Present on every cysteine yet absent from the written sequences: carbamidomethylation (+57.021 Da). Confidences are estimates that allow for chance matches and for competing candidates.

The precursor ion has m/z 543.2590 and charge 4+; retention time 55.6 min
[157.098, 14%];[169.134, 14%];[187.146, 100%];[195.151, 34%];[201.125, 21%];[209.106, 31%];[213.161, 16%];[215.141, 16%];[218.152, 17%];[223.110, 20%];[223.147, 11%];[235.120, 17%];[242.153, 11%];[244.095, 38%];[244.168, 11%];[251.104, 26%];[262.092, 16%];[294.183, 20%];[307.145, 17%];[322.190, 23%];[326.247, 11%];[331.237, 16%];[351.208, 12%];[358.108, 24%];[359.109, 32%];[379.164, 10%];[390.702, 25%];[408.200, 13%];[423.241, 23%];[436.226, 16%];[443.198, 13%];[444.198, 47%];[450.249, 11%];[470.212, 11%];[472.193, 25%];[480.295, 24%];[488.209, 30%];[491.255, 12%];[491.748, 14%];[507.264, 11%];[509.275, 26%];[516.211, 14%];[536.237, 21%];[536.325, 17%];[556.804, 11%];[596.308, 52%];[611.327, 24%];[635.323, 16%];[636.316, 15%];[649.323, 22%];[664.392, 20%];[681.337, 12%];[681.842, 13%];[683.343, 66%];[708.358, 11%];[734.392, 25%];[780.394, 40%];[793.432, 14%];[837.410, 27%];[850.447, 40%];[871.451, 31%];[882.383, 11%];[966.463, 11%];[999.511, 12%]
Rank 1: KYEDICPSTHNMDVPHVK 0.60
Labelled peaks: 488.209 [b8-H2O^2+]; 480.295 [y4]; 649.323 [b5]; 536.237 [b4]; 681.842 [y12^2+ isotope]; 681.337 [y12^2+]
Apparently also in the isolation window: TLAHLQEGPSSGSAFK [z=3] - 215.141 [b2]; 294.183 [y2]; 509.275 [y5]; 596.308 [y6]; 837.410 [y9]; 850.447 [b8]

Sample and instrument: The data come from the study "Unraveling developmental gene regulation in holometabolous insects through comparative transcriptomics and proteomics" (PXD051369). The sample is from Bombyx mori. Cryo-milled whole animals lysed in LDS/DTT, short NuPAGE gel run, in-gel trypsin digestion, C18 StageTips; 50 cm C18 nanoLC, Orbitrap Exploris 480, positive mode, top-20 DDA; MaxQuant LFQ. Conditions of this sample: material: whole animal; time: egg, freshly laid (white); stage: egg. Cleavage enzyme: trypsin. Instrument: Orbitrap Exploris 480 (fragmentation by HCD).